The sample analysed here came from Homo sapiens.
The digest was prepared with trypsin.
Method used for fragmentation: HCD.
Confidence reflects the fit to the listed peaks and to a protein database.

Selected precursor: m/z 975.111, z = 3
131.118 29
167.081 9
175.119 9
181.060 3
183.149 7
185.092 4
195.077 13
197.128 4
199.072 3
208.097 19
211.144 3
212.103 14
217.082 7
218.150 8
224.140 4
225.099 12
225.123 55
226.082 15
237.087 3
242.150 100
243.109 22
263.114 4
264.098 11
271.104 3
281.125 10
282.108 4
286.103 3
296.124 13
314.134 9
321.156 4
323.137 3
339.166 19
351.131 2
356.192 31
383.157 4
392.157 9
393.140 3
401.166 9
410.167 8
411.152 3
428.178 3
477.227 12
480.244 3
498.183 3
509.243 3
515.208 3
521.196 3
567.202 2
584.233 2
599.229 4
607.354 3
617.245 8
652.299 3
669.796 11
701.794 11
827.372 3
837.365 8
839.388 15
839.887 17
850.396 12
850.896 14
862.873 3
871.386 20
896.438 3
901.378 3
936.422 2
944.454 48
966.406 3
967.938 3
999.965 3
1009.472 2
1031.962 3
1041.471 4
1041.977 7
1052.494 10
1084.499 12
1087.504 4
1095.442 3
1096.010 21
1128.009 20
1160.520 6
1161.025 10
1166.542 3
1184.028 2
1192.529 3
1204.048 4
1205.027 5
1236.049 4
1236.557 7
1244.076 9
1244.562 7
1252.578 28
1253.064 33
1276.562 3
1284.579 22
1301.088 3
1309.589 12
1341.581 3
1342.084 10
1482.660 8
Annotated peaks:
175.119  y1
477.227  y4
901.378  y7
701.794  y11++
871.386  y14++
1084.499  y18++
1128.009  y19++
1192.529  y20++
1236.049  y21++
1284.579  y22++
1341.581  y23++
242.150  b2
356.192  b3
1252.578  b22++
837.365  y7-CH4SO
966.406  y8-CH4SO
669.796  y11-CH4SO++
839.388  y14-CH4SO++
862.873  y14-NH3++
967.938  y16-NH3++
1031.962  y17-H2O++
1052.494  y18-CH4SO++
1096.010  y19-CH4SO++
1184.028  y20-NH3++
1204.048  y21-CH4SO++
224.140  b2-H2O
225.123  b2-NH3
339.166  b3-NH3
652.299  b6-NH3
1244.076  b22-NH3++
1309.589  b23-NH3++
296.124  internal PSE-H2O
314.134  internal PSE
401.166  internal PSES
428.178  internal NPSE
617.245  internal PSESSE
839.887  y14-CH4SO++ isotope
1236.557  y21++ isotope
Possible peptides: {"LQNPSESSEPIPLESREEYM[Oxidation]NGMNR": 0.95}
Modified residues: oxidation on M20
Molecular formula: C120H191N35O46S2
Theoretical neutral mass: 2922.3124 Da
Cleavages seen: 12 of 24
Taxon: Homo sapiens
Observed mass: 2922.311 Da
Residues whose order the peaks leave open: L1-Q2, S8-I11, P12-E14, S15-E18, Y19-N21, M23-N24